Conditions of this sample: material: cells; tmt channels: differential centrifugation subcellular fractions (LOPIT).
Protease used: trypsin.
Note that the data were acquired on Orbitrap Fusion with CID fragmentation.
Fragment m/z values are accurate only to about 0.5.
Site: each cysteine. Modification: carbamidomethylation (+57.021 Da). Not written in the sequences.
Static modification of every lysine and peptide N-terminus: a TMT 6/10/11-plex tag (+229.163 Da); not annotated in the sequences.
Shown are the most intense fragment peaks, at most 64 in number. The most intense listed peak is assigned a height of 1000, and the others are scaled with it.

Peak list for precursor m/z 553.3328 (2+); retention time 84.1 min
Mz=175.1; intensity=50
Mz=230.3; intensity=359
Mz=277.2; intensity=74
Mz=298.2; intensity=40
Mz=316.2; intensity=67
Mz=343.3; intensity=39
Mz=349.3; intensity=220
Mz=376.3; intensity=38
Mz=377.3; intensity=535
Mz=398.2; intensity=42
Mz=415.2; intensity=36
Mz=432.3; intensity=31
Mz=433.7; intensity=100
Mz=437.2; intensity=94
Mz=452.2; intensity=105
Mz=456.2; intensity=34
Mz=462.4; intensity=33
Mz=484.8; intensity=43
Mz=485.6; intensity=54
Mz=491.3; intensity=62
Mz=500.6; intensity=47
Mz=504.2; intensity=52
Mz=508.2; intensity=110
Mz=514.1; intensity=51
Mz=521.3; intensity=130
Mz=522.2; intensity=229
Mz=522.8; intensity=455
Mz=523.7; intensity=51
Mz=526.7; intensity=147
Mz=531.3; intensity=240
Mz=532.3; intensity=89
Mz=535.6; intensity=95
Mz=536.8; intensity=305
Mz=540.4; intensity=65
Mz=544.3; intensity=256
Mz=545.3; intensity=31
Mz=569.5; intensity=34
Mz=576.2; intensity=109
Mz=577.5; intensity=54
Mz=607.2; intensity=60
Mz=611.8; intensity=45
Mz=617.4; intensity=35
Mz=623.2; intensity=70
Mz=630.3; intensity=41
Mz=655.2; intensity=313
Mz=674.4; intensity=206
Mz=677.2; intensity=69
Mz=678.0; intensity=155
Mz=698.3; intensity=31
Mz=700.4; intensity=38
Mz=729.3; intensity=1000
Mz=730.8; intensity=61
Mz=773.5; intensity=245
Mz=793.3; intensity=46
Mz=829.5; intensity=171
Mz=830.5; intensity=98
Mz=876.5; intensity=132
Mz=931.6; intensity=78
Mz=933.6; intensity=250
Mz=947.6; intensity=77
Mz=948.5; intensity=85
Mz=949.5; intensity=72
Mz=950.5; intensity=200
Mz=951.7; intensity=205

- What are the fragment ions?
  175.1,y1
316.2,y3-17
349.3,a1
377.3,b1
415.2,y4-17
432.3,y4
456.2,b2-18
531.3,y5
532.3,y5 iso1
544.3,p-18(2+)
674.4,b4
729.3,y7
773.5,b5
931.6,b7

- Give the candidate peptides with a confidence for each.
  FPTVVGTR [0.99]